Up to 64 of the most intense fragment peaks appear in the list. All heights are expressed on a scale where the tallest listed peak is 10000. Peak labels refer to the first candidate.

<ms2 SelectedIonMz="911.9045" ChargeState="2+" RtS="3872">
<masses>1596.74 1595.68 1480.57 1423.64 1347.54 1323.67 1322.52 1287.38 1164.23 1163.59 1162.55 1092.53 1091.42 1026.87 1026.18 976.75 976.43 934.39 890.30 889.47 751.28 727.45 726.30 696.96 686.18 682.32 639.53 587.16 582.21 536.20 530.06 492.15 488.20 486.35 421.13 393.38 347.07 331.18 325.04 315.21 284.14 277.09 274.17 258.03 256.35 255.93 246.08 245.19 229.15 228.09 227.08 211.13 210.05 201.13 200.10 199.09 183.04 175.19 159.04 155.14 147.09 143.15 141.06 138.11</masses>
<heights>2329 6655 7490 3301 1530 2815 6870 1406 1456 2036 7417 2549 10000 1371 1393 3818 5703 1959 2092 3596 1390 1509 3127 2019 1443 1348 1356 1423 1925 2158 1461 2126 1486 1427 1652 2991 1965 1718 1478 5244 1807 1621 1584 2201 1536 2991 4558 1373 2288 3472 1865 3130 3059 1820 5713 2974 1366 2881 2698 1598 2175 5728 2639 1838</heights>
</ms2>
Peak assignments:
175.19 → y1
246.08 → y2
492.15 → y4
726.30 → y6
889.47 → y7
976.43 → y8
1091.42 → y9
1162.55 → y10
582.21 → y10²⁺
1322.52 → y11
1423.64 → y12
1480.57 → y13
1595.68 → y14
228.09 → b2
934.39 → b9
210.05 → b2-H2O
211.13 → b2-NH3
325.04 → b3-H2O
200.10 → a2
315.21 → a3
727.45 → y6+i
890.30 → y7+i
1092.53 → y9+i
1163.59 → y10+i
1323.67 → y11+i
1596.74 → y14+i
Call: NLDGTC(cam)ADSYSFVFAR [99%]
Molecular formula: C79H115N21O27S | Theoretical neutral mass: 1821.7992 Da | Error: -2.6 ppm

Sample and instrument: Enzyme used for proteolysis: trypsin. Peptide fragmentation: HCD. MS2 resolution: low (0.5 m/z tolerance).